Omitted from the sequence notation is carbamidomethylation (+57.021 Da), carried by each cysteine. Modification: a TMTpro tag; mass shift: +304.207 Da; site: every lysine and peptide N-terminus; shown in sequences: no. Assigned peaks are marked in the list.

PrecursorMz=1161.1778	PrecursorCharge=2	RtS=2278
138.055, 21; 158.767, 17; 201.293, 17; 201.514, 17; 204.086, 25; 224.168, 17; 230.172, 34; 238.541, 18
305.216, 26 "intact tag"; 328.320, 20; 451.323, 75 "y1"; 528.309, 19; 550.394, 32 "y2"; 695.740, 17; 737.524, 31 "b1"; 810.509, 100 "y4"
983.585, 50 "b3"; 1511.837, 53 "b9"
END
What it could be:
1) KMDVGGLSDPYVK - 0.90
PTMs: only the fixed ones
Chemical formula: C86[13C]21H176N18[15N]6O29S
Intensity explained: 62%
Backbone bonds with an ion: 5 of 12
Precursor neutral mass: 2320.341 Da
Order not shown by the fragments: M2-D3, V4-D9, P10-Y11

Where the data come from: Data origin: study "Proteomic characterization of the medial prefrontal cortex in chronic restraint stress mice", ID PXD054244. The origin of the sample is Mus musculus. Sample conditions: material: medial prefrontal cortex. Enzymatic digestion was performed using trypsin. The experiment used Orbitrap Fusion Lumos as its mass spectrometer.